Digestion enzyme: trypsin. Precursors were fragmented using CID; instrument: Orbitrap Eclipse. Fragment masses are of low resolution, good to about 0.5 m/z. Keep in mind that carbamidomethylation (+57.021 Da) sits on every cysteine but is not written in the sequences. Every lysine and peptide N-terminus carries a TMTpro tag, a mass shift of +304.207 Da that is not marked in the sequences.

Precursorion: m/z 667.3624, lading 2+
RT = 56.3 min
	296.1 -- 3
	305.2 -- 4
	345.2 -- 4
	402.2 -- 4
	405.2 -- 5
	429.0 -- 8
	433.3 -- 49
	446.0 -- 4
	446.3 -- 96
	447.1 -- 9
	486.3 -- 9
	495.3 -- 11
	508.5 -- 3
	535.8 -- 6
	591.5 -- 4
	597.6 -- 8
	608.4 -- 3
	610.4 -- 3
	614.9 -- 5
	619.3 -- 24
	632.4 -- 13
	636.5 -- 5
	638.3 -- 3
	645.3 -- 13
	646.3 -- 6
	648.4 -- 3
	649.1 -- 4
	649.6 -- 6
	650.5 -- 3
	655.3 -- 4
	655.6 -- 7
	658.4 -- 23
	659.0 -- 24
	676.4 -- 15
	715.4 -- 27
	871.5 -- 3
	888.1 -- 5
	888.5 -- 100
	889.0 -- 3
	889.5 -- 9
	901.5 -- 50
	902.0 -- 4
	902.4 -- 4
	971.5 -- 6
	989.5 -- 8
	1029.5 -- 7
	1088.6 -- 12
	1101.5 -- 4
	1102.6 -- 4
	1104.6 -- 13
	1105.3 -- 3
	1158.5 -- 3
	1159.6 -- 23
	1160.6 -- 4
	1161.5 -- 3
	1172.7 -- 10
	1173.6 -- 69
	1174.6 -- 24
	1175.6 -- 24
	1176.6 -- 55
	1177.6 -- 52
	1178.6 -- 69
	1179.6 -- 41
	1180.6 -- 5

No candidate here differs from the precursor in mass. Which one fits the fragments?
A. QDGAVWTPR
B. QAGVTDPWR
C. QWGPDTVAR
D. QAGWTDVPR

C, i.e. QWGPDTVAR. Number of matched b and y ions: 5 for A, 3 for B, 12 for C and 4 for D.

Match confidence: near certain, 99%
Peak labels:
y3	345.2
y4	446.3
y7	715.4
y8	901.5
b1	433.3
b2	619.3
b3	676.4
b5	888.5
b6	989.5
b7	1088.6
b8	1159.6
b5-NH3	871.5
b6-H2O	971.5
a1	405.2
a2	591.5
a3	648.4
y6 or b3-H2O	658.4
y4 isotope	447.1
b8 isotope	1160.6